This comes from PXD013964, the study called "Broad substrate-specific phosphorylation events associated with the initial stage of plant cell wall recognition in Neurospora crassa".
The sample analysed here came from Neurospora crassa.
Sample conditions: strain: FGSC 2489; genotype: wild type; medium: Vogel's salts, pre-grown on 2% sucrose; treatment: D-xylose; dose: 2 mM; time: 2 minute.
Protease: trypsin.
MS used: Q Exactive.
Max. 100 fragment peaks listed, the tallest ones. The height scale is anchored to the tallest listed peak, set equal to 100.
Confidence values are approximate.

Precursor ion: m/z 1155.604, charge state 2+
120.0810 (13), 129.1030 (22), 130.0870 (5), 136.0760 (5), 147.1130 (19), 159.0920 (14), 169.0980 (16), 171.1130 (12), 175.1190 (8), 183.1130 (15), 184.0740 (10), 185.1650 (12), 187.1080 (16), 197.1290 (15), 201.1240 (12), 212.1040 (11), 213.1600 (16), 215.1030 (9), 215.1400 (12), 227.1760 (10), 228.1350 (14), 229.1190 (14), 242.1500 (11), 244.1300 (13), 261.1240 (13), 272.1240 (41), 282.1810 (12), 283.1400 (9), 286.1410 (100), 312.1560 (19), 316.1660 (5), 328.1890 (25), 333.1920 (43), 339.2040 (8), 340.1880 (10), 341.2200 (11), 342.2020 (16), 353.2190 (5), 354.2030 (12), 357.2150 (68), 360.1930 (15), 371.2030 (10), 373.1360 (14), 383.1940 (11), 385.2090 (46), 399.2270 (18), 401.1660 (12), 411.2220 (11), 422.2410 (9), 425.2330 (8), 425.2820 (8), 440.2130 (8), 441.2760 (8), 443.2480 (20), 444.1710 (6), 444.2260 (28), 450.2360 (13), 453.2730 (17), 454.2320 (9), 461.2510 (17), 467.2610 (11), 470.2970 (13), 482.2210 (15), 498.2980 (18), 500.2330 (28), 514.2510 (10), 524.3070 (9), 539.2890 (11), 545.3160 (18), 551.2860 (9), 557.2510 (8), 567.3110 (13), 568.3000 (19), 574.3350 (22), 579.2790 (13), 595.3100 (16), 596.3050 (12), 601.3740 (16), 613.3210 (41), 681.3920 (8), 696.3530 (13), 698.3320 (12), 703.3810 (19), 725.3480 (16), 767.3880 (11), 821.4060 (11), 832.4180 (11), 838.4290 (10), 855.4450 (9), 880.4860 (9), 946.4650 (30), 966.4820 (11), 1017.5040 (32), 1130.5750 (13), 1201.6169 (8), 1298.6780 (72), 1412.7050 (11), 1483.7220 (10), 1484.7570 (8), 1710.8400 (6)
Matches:
- LGDVLDLTANPALANEELQWK, near certain, 99%
Elemental formula: C103H164N26O34 | Explained intensity: 55% | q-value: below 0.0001 | Source protein: UDP-glucose 4-epimerase (NCU04442, Q7RZ32) | Protein positions: 312-332 | Residues whose order the peaks leave open: L1-G2, L7-A9
Peak annotations:
147.11  y1 +K
333.19  y2 +W
461.25  y3 +Q
574.34  y4 +L
703.38  y5 +E
832.42  y6 +E
946.47  y7 +N
1017.50  y8 +A
1130.58  y9 +L
1201.62  y10 +A
1298.68  y11 +P
1412.71  y12 +N
171.11  b2 +LG
286.14  b3 +D
385.21  b4 +V
498.30  b5 +L
613.32  b6 +D
129.10  y1-H2O
130.09  y1-NH3
316.17  y2-NH3
444.23  y3-NH3
595.31  b6-H2O
880.49  b9-H2O
357.22  a4
470.30  a5
272.12  GDV internal
282.18  PAL internal
283.14  ANP internal
328.19  DVL internal
342.20  LDL internal
353.22  PALA internal
373.14  NEE internal
443.25  LDLT internal
444.17  ANEE internal
467.26  PALAN internal
500.23  EELQ internal
596.31  PALANE internal
159.09  W immonium